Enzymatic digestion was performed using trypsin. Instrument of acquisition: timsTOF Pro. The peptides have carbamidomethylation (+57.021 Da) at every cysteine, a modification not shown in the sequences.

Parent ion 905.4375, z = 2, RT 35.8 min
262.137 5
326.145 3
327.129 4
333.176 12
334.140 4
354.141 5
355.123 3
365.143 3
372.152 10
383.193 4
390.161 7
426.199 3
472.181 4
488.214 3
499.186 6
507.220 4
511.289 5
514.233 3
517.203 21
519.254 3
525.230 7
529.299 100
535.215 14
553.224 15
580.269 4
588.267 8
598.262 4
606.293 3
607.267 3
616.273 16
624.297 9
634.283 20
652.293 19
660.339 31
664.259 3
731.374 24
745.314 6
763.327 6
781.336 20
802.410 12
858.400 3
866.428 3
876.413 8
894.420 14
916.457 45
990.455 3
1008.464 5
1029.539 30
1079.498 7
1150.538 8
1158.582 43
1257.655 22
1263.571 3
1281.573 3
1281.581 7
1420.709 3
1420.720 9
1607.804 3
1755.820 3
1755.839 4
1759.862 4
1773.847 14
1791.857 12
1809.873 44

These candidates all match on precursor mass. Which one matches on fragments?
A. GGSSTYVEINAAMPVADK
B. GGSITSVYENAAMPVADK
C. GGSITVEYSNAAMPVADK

Option A. Number of matched b and y ions: 20 for A, 12 for B and 12 for C.

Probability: 0.99
Interpreted peaks: 262.14 y2+; 333.18 y3+; 372.15 b5-H2O+; 383.19 PVAD internal; 390.16 b5+; 511.29 y5-H2O+; 525.23 a6+; 529.30 y5+; 535.22 b6-H2O+; 553.22 b6+; 624.30 a7+; 634.28 b7-H2O+; 652.29 b7+; 660.34 y6+; 731.37 y7+; 763.33 b8-H2O+; 781.34 b8+; 802.41 y8+; 866.43 a9+; 876.41 b9-H2O+; 894.42 b9+; 916.46 y9+; 990.46 b10-H2O+; 1008.46 b10+; 1029.54 y10+; 1079.50 b11+; 1150.54 b12+; 1158.58 y11+; 1257.66 y12+; 1263.57 b13-H2O+; 1281.58 b13+; 1420.71 y13+; 1809.87 parent+